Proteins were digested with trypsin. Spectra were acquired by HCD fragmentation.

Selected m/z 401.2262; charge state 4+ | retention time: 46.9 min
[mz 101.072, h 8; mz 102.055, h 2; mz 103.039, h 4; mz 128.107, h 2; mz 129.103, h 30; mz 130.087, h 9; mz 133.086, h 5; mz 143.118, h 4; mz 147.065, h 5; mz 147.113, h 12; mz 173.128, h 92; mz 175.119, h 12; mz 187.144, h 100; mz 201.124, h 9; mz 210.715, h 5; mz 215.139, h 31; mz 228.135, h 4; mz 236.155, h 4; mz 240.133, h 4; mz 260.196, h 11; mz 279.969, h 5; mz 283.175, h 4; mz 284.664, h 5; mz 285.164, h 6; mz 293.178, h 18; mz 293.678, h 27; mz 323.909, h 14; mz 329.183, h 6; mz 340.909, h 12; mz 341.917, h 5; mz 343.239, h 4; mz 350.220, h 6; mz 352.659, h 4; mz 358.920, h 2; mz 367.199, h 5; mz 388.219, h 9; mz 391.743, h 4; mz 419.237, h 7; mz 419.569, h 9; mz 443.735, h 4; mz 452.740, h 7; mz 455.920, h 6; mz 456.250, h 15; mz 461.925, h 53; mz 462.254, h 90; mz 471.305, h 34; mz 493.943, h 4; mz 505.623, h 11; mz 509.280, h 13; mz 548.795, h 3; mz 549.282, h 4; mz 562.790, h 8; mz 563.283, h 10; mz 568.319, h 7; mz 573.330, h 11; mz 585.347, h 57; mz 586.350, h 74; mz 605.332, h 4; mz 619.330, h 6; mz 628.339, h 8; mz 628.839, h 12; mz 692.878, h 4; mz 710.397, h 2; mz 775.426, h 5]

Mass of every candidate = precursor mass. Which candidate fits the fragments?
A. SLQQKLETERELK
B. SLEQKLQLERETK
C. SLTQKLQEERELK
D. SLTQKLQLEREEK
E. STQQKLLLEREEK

A.

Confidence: 99%
Identified fragments: a2 = 173.128; y1-H2O = 129.103; b8-NH3 2+ = 456.250; y8 2+ = 509.280; y10-NH3 2+ = 628.839; y1 = 147.113; y9 2+ = 573.330; y2 = 260.196; y12 3+ = 505.623; y1-NH3 = 130.087; y6 2+ = 388.219; b2 = 201.124; Imm-Q = 101.072; y7 2+ = 452.740; b3 = 329.183; y6 = 775.426; y11-NH3 2+ = 692.878; y7-H2O 2+ = 443.735; Imm-E = 102.055